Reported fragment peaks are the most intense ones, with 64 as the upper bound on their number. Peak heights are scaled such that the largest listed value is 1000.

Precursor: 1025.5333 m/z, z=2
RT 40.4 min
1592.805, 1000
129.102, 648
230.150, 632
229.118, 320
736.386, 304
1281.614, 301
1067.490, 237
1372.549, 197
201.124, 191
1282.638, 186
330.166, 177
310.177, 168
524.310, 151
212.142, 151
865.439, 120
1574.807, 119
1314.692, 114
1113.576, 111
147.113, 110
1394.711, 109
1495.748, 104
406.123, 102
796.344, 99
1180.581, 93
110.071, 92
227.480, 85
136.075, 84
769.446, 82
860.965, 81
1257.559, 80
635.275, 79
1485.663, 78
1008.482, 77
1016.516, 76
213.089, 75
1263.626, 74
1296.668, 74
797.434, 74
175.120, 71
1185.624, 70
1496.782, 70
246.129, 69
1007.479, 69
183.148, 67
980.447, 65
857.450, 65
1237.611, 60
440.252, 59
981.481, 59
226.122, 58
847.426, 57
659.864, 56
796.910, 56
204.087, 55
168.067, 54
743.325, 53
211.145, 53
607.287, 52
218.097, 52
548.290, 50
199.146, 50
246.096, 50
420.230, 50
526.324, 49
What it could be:
  DLTKPTITISDEPDTLYK (0.99)
Elemental formula: C91H148N20O33; Precursor mass error: +0.1 ppm; Backbone bonds with an ion: 14 of 17; From protein: Small ribosomal subunit protein uS10m (MRPS10, P82670)
Fragment annotation:
1592.805, 1000 [y14+]
129.102, 648 [y1-H2O+]
230.150, 632 [internal-TK]
229.118, 320 [b2+]
736.386, 304 [y6+]
1281.614, 301 [y11+]
1067.490, 237 [y9+]
1372.549, 197 [?]
201.124, 191 [a2+]
1282.638, 186 [?]
330.166, 177 [b3+]
310.177, 168 [y2+]
524.310, 151 [y4+]
212.142, 151 [?]
865.439, 120 [y7+]
1574.807, 119 [y14-H2O+]
1314.692, 114 [b12+]
1113.576, 111 [?]
147.113, 110 [y1+]
1394.711, 109 [y12+]
1495.748, 104 [y13+]
406.123, 102 [?]
796.344, 99 [?]
1180.581, 93 [y10+]
110.071, 92 [?]
227.480, 85 [?]
136.075, 84 [imm Y]
769.446, 82 [b7+]
860.965, 81 [y15++]
1257.559, 80 [?]
635.275, 79 [?]
1485.663, 78 [?]
1008.482, 77 [?]
1016.516, 76 [prec-H2O++]
213.089, 75 [internal-PD]
1263.626, 74 [y11-H2O+]
1296.668, 74 [b12-H2O+]
797.434, 74 [?]
175.120, 71 [?]
1185.624, 70 [b11+]
1496.782, 70 [?]
246.129, 69 [?]
1007.479, 69 [?]
183.148, 67 [?]
980.447, 65 [y8+]
857.450, 65 [?]
1237.611, 60 [?]
440.252, 59 [b4-H2O+]
981.481, 59 [?]
226.122, 58 [?]
847.426, 57 [y7-H2O+]
659.864, 56 [?]
796.910, 56 [y14++]
204.087, 55 [?]
168.067, 54 [?]
743.325, 53 [?]
211.145, 53 [?]
607.287, 52 [?]
218.097, 52 [?]
548.290, 50 [?]
199.146, 50 [?]
246.096, 50 [?]
420.230, 50 [?]
526.324, 49 [internal-PTITI]

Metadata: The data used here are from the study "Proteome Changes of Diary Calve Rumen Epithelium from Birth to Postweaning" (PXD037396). The origin of the sample is Bos taurus. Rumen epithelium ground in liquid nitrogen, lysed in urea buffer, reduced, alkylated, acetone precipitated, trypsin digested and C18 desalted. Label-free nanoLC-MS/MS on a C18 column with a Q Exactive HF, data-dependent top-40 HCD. Protease used: trypsin. Fragment spectra were generated by HCD and measured on Q Exactive HF.